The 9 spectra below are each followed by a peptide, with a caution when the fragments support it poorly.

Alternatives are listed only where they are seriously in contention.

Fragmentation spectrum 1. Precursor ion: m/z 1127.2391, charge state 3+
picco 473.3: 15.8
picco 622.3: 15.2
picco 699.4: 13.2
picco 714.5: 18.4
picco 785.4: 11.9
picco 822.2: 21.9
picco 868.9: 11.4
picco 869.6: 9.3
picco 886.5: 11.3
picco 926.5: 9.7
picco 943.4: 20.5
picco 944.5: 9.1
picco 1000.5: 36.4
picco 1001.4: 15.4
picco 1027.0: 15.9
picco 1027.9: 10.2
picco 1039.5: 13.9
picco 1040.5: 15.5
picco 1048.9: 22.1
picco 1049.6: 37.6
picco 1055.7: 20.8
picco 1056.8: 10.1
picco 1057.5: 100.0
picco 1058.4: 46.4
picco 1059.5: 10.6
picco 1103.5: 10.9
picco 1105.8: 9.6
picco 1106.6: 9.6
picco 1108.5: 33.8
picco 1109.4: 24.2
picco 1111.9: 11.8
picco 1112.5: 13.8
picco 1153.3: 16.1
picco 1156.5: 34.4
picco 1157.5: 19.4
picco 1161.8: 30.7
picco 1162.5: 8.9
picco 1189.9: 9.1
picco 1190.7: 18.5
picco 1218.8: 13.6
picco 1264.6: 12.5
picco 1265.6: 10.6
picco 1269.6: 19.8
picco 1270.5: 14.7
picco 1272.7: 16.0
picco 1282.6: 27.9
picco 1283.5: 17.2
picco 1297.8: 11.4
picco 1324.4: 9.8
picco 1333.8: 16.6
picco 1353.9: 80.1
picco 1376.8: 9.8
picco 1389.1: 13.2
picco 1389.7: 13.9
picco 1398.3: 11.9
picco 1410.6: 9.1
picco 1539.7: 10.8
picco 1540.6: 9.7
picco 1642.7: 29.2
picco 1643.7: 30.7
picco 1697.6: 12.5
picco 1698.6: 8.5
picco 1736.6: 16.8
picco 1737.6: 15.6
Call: EQVKVPATSDNIPDEIPYLLVGGGTASFSAFR via the M+1 peak (uncertain); or EQ(deam)VKVPATSDNIPDEIPYLLVGGGTASFSAFR (outside chance)
Peak labels under the best match: y6 714.5; y7 785.4; y8 886.5; y9 943.4; y10 1000.5; y11 1057.5; y12 1156.5; y13 1269.6; y16 1642.7; y16 2+ 822.2; y20 2+ 1048.9; y21 2+ 1105.8; y22 2+ 1162.5; y27 2+ 1398.3; b12 1282.6; b16 2+ 868.9; b19 2+ 1055.7; b20 2+ 1112.5; b21 2+ 1161.8; b23 2+ 1218.8; b25 2+ 1297.8; b27 2+ 1376.8; y11-H2O 1039.5; b12-H2O 1264.6; y9 M+1 944.5; y10 M+1 1001.4; y11 M+1 1058.4; y12 M+1 1157.5; b12-H2O M+1 1265.6; y13 M+1 1270.5; b12 M+1 1283.5; y16 M+1 1643.7

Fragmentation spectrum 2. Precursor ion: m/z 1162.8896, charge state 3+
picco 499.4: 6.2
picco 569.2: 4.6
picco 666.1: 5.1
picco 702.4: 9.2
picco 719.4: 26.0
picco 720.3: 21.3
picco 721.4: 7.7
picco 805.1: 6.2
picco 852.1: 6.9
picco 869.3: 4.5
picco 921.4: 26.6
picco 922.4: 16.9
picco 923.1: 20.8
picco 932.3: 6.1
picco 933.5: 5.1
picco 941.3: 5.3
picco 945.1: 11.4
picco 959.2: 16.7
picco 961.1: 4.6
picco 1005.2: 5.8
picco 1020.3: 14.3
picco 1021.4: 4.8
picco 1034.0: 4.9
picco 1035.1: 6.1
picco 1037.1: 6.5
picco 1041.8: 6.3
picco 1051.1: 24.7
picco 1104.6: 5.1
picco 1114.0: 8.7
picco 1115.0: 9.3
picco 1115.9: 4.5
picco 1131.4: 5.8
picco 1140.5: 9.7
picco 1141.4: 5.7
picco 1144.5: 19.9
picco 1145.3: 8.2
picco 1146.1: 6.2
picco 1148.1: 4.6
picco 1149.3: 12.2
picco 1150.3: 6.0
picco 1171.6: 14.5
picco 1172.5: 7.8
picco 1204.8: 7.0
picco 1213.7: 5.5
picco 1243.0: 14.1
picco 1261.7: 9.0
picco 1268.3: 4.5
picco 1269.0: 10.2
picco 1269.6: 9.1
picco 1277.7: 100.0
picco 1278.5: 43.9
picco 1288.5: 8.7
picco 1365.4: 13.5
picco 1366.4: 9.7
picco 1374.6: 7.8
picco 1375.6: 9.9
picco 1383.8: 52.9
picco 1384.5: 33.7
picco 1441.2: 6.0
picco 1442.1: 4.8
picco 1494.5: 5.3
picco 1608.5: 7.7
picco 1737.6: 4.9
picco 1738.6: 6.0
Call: TSETWDPDPDLKPDANESAQSYRGEHSLIVK via the M+1 peak (probable)
Peak labels: y11 1288.5; y17 2+ 945.1; y19 2+ 1051.1; y20 2+ 1115.0; y21 2+ 1171.6; y23 2+ 1277.7; y25 2+ 1383.8; y25 3+ 923.1; y26 2+ 1441.2; b8 932.3; b10 1144.5; b30 3+ 1114.0; b6-H2O 702.4; b10 M+1 1145.3

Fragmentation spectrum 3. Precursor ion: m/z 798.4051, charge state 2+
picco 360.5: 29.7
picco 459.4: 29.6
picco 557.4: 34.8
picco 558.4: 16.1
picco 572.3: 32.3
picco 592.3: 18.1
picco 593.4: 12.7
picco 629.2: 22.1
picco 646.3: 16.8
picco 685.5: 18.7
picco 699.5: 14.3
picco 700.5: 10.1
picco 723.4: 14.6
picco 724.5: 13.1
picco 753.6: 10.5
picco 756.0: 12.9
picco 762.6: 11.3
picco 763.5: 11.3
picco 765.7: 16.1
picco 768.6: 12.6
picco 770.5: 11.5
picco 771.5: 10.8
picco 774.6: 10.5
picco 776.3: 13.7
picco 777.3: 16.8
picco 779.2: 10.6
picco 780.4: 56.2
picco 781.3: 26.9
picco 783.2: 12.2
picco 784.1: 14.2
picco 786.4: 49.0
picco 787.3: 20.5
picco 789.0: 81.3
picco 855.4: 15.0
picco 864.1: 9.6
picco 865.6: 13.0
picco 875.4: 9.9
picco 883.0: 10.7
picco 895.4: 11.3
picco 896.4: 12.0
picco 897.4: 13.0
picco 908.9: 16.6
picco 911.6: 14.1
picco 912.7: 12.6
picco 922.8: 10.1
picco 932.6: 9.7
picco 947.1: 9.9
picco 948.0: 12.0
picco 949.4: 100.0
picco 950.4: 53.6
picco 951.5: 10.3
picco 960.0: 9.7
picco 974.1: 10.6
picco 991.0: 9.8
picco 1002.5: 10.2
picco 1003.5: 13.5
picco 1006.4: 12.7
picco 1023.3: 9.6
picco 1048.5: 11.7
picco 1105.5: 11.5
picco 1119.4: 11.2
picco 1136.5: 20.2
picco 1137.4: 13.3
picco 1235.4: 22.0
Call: MEDNGVYTLLVANR via the M+1 peak (secure)
Peak labels: y4 459.4; y5 572.3; y6 685.5; y7 786.4; y8 949.4; y9 1048.5; y10 1105.5; b6 646.3; b9 1023.3; b10 1136.5; b6-NH3 629.2; b9-NH3 1006.4; precursor-H2O 2+ 789.0; y7 M+1 787.3; y8 M+1 950.4; b10 M+1 1137.4

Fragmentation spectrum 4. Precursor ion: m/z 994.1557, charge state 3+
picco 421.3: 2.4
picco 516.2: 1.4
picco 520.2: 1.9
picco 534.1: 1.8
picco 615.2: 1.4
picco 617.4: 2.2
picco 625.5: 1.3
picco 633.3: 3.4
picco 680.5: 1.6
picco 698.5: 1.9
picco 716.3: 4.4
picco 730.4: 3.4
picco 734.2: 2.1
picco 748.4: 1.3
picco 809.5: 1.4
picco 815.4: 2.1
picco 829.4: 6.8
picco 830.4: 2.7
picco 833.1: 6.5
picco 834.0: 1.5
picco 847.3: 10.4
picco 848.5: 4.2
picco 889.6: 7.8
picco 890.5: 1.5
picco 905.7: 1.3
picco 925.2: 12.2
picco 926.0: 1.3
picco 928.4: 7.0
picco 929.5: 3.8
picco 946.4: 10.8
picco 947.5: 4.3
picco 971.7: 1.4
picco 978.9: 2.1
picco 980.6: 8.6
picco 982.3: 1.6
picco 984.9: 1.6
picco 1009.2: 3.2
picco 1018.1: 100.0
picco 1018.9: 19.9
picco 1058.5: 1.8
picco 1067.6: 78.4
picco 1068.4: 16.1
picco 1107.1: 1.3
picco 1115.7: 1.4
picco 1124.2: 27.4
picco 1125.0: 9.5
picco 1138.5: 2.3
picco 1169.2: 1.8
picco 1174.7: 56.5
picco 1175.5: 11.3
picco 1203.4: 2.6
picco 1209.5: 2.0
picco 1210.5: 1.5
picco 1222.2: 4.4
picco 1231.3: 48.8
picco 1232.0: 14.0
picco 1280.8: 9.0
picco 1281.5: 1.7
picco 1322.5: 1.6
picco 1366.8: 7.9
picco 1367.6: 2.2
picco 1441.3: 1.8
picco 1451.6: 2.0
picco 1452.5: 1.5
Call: VC(mmts)GDVLTLVGEALNVEIAEAEKEEFEK (secure)
Peak labels: y9 1138.5; y10 1209.5; y12 1451.6; y14 2+ 833.1; y15 2+ 889.6; y16 2+ 925.2; y18 2+ 1018.1; y19 2+ 1067.6; y20 2+ 1124.2; y21 2+ 1174.7; y22 2+ 1231.3; y23 2+ 1280.8; y25 2+ 1366.8; b4 421.3; b6 633.3; b7 734.2; b8 847.3; b9 946.4; b12 1203.4; y17-H2O 2+ 980.6; y22-H2O 2+ 1222.2; b8-H2O 829.4; b9-H2O 928.4; b8-H2O M+1 830.4; b8 M+1 848.5; b9-H2O M+1 929.5; b9 M+1 947.5; y10 M+1 1210.5; y12 M+1 1452.5

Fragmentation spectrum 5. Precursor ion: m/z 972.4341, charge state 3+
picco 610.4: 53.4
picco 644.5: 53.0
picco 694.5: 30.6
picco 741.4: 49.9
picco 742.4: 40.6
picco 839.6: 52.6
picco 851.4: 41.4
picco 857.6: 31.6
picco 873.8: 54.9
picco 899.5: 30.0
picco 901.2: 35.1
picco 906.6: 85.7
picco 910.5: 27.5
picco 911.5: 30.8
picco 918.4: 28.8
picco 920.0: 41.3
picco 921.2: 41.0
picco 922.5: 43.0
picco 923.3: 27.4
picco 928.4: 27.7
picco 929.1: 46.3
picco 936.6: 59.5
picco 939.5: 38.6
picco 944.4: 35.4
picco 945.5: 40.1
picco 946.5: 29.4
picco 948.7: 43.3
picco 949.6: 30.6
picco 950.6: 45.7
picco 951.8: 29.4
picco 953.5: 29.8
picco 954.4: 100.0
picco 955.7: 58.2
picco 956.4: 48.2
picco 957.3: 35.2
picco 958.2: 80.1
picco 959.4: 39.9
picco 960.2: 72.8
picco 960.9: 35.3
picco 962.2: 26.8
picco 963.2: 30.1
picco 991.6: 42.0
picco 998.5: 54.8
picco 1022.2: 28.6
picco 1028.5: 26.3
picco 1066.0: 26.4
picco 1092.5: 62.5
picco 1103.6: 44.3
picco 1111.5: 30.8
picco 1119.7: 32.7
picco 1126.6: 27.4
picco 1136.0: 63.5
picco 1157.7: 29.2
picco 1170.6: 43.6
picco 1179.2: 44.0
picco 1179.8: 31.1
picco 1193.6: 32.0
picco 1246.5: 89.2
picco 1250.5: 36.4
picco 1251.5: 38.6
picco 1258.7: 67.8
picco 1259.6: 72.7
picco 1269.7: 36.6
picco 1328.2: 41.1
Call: NC(mmts)IMSNPQYFTAAYAFIDSSSPAELK via the M+1 peak (outside chance); or N(deam)C(mmts)IMSNPQYFTAAYAFIDSSSPAELK (outside chance); or NC(mmts)IMSN(deam)PQYFTAAYAFIDSSSPAELK (outside chance)
Peak labels under the best match: y6 644.5; y11 1193.6; y20 2+ 1103.6; y23 2+ 1269.7; b19 2+ 1092.5; b20 2+ 1136.0; b21 2+ 1179.8; b24 2+ 1328.2; y10-H2O 1028.5

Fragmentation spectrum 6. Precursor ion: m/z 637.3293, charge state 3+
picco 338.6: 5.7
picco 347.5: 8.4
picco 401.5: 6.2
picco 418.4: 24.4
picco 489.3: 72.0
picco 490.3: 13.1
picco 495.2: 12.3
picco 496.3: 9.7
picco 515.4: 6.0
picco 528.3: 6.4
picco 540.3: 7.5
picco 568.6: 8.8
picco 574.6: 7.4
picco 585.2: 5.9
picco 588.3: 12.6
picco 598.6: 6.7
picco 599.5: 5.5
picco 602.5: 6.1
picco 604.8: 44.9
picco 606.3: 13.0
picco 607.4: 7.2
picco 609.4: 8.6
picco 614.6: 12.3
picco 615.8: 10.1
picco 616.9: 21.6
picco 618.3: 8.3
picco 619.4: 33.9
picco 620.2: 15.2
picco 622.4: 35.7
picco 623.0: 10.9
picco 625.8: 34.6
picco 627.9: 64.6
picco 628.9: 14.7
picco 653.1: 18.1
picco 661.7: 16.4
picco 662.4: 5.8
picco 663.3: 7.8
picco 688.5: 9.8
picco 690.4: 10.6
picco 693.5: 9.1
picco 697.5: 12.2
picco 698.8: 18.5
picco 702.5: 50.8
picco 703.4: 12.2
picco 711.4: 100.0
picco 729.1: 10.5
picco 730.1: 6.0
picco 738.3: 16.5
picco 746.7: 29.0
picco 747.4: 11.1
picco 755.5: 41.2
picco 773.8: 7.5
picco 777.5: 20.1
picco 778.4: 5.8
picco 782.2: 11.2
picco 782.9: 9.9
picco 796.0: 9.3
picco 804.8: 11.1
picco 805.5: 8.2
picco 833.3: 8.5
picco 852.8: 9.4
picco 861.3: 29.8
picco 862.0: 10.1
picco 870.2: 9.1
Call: STLVLAEHNNENVAAATR (secure)
Peak labels: y4 418.4; y5 489.3; y6 588.3; y7 702.5; y12 2+ 663.3; y13 2+ 698.8; y14 2+ 755.5; b4 401.5; b10 2+ 540.3; b11 2+ 604.8; b13 2+ 711.4; y5 M+1 490.3; y7 M+1 703.4

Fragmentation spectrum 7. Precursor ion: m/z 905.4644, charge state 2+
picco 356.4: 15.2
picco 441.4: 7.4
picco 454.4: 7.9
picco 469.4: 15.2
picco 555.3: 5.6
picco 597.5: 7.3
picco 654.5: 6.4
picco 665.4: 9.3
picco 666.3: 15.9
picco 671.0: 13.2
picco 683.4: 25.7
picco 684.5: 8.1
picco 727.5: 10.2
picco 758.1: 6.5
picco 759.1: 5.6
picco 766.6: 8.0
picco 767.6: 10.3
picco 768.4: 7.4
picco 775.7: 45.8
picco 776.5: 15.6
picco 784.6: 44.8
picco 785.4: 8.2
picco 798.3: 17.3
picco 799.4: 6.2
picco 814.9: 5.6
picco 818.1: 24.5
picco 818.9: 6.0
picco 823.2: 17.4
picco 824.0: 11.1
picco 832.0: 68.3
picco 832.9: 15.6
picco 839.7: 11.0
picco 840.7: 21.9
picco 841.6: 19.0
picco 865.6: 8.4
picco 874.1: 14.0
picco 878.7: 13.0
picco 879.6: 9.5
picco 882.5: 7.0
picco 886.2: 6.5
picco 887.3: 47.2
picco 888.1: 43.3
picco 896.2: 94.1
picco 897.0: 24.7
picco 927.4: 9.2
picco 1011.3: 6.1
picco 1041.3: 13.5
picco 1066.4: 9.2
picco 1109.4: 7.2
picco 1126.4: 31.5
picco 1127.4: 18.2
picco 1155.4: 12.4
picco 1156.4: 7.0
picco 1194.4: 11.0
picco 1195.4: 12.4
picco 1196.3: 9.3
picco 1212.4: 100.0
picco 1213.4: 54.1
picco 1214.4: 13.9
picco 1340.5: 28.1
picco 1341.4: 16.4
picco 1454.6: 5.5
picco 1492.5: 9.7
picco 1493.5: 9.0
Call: LQNLKGNNEDQTHGIK via the M+1 peak (secure)
Peak labels: y5 555.3; y6 683.4; y7 798.3; y8 927.4; y9 1041.3; y10 1155.4; y11 1212.4; y12 1340.5; y12 2+ 671.0; y13 2+ 727.5; y14 2+ 784.6; b4 469.4; b8 882.5; b9 1011.3; b10 1126.4; b13 1492.5; b15 2+ 832.0; y11-H2O 1194.4; y11-NH3 1195.4; b10-NH3 1109.4; b14 2+ or y14-H2O 2+ 775.7; precursor-H2O 2+ 896.2; y6 M+1 684.5; y7 M+1 799.4; b10 M+1 1127.4; y10 M+1 1156.4; y11-NH3 M+1 1196.3; y11 M+1 1213.4; y12 M+1 1341.4; b13 M+1 1493.5

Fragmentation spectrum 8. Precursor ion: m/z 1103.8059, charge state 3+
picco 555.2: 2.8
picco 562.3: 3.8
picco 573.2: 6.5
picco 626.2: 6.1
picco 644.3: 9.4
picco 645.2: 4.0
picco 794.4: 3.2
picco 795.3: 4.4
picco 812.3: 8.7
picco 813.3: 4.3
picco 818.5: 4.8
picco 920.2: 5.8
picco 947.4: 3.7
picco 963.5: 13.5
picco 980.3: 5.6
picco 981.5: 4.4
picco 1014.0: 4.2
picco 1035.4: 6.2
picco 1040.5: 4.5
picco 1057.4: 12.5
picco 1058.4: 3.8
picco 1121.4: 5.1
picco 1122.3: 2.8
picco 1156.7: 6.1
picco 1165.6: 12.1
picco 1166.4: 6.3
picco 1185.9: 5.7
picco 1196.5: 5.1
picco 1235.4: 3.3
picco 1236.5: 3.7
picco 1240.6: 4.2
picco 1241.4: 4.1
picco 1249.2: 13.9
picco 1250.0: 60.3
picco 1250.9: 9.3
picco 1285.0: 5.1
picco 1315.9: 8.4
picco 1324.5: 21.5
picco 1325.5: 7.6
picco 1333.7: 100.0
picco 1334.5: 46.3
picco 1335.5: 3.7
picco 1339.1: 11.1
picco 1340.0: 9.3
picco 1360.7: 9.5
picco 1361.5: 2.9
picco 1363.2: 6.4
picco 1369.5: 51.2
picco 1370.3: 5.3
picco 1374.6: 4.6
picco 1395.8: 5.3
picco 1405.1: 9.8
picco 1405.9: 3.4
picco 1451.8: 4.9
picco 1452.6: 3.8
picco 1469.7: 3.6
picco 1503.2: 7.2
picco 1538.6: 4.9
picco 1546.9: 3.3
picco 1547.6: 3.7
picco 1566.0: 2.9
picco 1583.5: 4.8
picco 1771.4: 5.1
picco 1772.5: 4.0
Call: AAETEAAPAPASESTSN(deam)GQSSENSSENAAADASAK (favoured); or AAETEAAPAPASESTSNGQ(deam)SSENSSENAAADASAK (outside chance); or AAETEAAPAPASESTSNGQSSEN(deam)SSENAAADASAK (outside chance)
Peak labels under the best match: y6 562.3; y9 818.5; y10 947.4; y12 1121.4; y13 1235.4; y16 1538.6; y20 2+ 963.5; y21 2+ 1014.0; y22 2+ 1057.4; y24 2+ 1165.6; y26 2+ 1250.0; y27 2+ 1285.0; y28 2+ 1333.7; y29 2+ 1369.5; y30 2+ 1405.1; b6 573.2; b7 644.3; b9 812.3; b11 980.3; b13 1196.5; b28 2+ 1339.1; b29 2+ 1374.6; b32 2+ 1503.2; y28-H2O 2+ 1324.5; b6-H2O 555.2; b7-H2O 626.2; b7 M+1 645.2; b9 M+1 813.3; b11 M+1 981.5; y12 M+1 1122.3

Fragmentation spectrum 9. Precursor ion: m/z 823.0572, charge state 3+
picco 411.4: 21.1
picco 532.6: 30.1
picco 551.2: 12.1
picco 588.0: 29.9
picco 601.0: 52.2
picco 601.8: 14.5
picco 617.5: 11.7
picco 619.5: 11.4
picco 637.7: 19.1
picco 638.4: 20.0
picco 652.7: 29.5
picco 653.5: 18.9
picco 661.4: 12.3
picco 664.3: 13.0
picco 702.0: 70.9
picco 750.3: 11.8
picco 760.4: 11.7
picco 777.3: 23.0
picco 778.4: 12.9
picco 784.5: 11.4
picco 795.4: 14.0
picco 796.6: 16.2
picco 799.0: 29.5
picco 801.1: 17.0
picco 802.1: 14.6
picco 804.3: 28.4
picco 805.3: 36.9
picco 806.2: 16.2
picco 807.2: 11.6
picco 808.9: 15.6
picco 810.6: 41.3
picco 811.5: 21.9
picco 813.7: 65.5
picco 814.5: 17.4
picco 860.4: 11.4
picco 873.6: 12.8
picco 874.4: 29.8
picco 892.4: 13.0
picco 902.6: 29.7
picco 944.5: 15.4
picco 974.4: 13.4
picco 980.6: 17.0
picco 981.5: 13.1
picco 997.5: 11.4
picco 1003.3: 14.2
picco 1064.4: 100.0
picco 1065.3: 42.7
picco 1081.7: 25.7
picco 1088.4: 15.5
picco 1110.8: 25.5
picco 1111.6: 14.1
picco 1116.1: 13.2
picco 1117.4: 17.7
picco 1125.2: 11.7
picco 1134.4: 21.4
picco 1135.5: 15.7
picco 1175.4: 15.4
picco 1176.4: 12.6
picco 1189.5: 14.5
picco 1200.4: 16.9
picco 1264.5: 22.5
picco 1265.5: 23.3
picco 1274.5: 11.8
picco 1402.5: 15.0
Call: FPVTYHVEMAVQPDGDWFTAR via the M+1 peak (favoured)
Peak labels: y6 795.4; y9 1064.4; y9 2+ 532.6; b12 1402.5; b12 2+ 702.0; b13 2+ 750.3; b14-H2O 2+ 799.0; b10 or y10-NH3 1175.4; y9 M+1 1065.3

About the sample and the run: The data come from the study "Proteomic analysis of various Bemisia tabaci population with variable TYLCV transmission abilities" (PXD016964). The sample material stems from Bemisia tabaci. The sample: material: whole adult insects; medium: cotton seedlings. Digestion enzyme: trypsin. Data acquired on LTQ Orbitrap Velos. Low-resolution MS/MS; allow 0.5 m/z on fragment masses.